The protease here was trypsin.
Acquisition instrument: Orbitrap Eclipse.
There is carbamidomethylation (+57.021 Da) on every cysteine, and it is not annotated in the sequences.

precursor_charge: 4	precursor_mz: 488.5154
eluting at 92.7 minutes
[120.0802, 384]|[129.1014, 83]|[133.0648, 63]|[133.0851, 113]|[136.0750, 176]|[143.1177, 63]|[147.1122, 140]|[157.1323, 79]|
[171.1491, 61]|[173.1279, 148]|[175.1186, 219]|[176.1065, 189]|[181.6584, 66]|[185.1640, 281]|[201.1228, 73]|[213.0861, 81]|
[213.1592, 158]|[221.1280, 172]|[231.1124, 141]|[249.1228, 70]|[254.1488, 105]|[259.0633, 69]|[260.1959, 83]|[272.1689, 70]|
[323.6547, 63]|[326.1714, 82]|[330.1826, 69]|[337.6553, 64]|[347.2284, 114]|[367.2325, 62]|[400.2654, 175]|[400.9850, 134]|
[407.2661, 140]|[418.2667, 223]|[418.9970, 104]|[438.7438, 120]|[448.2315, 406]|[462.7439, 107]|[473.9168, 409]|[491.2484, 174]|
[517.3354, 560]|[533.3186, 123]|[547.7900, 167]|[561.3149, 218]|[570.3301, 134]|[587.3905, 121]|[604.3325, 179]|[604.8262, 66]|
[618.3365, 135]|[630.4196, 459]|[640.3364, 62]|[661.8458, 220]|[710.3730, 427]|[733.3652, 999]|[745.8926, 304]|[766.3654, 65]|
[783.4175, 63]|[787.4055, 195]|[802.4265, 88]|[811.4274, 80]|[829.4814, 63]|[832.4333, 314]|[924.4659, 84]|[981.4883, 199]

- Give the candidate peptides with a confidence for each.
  {"FTVIAPDLLGHGQSDKPR": "99%"}

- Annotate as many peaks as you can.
  imm. F: 120.0802
y1: 175.1186
a2: 221.1280
b2-H2O: 231.1124
b2: 249.1228
y2: 272.1689
internal PDL: 326.1714
b3-H2O: 330.1826
y3: 400.2654
y13^3: 473.9168
y9^2: 491.2484
y10^2: 547.7900
y11^2: 604.3325
y12^2: 661.8458
y13^2: 710.3730
y14^2: 745.8926
y7: 787.4055
y15^2: 802.4265
y8: 924.4659
y9: 981.4883
Likely interfering peptide: RYAGIGDVIVATVK/3 at m/z 487.95, with y1 147.1122, y3 347.2284, y4 418.2667, b4 448.2315, y5 517.3354, b5 561.3149, b6 618.3365, y6 630.4196, b7 733.3652, b8 832.4333